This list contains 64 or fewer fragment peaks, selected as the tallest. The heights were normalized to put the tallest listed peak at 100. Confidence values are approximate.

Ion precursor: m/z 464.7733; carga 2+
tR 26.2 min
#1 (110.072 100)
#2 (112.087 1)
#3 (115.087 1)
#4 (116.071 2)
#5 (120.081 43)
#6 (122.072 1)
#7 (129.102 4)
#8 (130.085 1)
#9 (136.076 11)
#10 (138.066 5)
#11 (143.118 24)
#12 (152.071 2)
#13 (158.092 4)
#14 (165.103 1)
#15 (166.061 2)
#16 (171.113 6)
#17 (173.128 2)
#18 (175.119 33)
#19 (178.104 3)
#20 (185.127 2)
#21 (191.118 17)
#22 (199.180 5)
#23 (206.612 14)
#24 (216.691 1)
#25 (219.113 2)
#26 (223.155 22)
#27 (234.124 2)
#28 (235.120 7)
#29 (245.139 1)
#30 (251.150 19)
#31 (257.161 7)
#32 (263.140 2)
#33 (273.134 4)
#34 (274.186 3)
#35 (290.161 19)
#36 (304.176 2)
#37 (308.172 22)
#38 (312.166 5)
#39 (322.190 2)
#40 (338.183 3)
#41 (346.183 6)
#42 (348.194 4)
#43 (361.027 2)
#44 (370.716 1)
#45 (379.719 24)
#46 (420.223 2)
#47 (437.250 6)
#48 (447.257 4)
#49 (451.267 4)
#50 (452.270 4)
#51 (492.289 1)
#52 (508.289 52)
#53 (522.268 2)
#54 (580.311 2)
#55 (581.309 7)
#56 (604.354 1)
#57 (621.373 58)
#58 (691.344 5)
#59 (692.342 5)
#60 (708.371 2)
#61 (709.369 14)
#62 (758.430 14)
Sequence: GIHLAYVR
Confidence: very high
Modifications: none; Calculated monoisotopic mass: 927.5290 Da; Bond coverage: 6 of 7; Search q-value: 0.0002; Precursor neutral mass: 927.532 Da
Peak labels: 110.07 (immonium H) | 621.37 (y(5)+) | 508.29 (y(4)+) | 175.12 (y(1)+) | 143.12 (a(2)+) | 379.72 (y(6)++) | 308.17 (b(3)+) | 223.16 (internal IH-CO) | 251.15 (internal IH) | 290.16 (b(3)-H2O+) | 758.43 (y(6)+) | 136.08 (immonium Y) | 257.16 (y(2)-NH3+) | 437.25 (y(3)+) | 171.11 (b(2)+) | 158.09 (y(1)-NH3+) | 348.19 (internal LAY) | 447.26 (internal LAYV) | 274.19 (y(2)+) | 420.22 (y(3)-NH3+) | 322.19 (internal HLA) | 263.14 (internal YV) | 185.13 (internal LA) | 112.09 (immonium R-NH3) | 492.29 (b(5)+)

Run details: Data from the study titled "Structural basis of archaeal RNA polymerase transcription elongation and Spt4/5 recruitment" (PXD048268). Derived from Pyrococcus furiosus. Conditions of this sample: strain: HisOnly; material: His-tag affinity eluate from cell lysate; genotype: plasmid expressing 6xHis-tag only; treatment: pulldown bait: His-tag only (control); time: 12 hours growth; medium: half-strength SME with yeast extract, peptone, pyruvate; setting: 95 °C, anaerobic. For digestion, trypsin was used. Spectrometer: Q Exactive HF.